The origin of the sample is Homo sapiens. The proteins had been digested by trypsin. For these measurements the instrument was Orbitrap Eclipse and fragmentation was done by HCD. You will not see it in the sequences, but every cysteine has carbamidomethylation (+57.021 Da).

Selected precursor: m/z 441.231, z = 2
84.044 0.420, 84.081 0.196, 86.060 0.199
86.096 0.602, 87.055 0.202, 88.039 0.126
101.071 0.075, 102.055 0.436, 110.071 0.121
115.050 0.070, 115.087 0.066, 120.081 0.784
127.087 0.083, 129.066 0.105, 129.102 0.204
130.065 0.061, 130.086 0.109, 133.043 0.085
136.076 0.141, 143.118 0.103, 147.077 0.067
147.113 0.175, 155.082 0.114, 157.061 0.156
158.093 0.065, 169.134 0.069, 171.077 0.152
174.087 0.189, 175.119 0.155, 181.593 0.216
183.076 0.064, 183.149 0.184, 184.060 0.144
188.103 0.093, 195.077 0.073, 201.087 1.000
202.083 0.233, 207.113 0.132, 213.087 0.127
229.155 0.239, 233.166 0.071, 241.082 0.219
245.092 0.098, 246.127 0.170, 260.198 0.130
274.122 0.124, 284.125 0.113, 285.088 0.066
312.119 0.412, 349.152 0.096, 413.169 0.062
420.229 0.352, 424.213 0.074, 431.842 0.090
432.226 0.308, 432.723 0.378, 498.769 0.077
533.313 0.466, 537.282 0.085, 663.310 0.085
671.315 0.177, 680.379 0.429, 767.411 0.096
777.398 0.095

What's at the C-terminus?
Lysine [K].

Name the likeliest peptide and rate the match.
  NSFICLK, 99%

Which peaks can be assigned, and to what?
147.113 [y1] | 260.198 [y2] | 420.229 [y3] | 533.313 [y4] | 680.379 [y5] | 767.411 [y6] | 202.083 [b2] | 349.152 [b3] | 129.102 [y1-18] | 130.086 [y1-17] | 87.055 [a1] | 174.087 [a2] | 432.226 [precursor-18^2] | 432.723 [precursor-17^2] | 84.081 [imm K-17] | 86.096 [imm L/I] | 120.081 [imm F] | 133.043 [imm C(cam)]

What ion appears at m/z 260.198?
m/z 260.198 is y2: the last 2 residues (LK), charge 1+.

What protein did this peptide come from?
Mimecan (OGN, P20774), residues 284 to 290.

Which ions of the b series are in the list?
b2 and b3.